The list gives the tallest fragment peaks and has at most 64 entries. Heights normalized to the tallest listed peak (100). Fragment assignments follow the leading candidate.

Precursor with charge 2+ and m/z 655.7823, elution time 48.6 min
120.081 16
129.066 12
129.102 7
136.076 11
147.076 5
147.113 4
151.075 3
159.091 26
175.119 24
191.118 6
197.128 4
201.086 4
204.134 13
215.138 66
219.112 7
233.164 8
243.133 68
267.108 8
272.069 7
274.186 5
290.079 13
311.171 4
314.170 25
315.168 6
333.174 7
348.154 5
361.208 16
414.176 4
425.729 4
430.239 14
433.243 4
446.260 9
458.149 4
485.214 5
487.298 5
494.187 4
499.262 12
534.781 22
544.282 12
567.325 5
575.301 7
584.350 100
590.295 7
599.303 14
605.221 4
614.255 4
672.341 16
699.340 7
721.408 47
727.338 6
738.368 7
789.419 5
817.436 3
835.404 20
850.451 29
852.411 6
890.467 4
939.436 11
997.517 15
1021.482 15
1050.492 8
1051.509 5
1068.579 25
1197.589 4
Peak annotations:
175.119: y1
430.239: y4
544.282: y5
672.341: y6
835.404: y7
1021.482: y8
290.079: b2
272.069: b2-H2O
458.149: b3-H2O
136.076: Y immonium
159.091: W immonium
Assignment: EC[Carbamidomethyl]WYQNPSAR, 99%
Precursor mass error: -0.7 ppm
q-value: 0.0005
Source protein: Activin receptor type-1 (ACVR1, Q04771)
Location: 476-485
Taxon: Homo sapiens
Probable co-eluting peptide: LEAFEHPNVVR, charge 2, m/z 655.84; its peaks: b2 243.133, y2 274.186, b3 314.170, y4 487.298, y5 584.350, y6 721.408, b6 727.338, y7 850.451, y8 997.517

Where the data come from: Species of origin: Homo sapiens. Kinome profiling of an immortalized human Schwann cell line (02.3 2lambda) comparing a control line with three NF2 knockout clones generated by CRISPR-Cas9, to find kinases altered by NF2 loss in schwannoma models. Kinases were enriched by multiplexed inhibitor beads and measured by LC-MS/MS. Experimental condition: strain: hTERT ipn02.3 2lambda Schwann cell line; material: cultured Schwann cells; genotype: NF2 knockout; clone: NF2 knockout clone 3; medium: DMEM with 10% fetal bovine serum; extract: multiplexed kinase inhibitor bead (MIB) enrichment. The protease used was trypsin. Peptides were fragmented with HCD and the spectra were recorded on Q Exactive HF.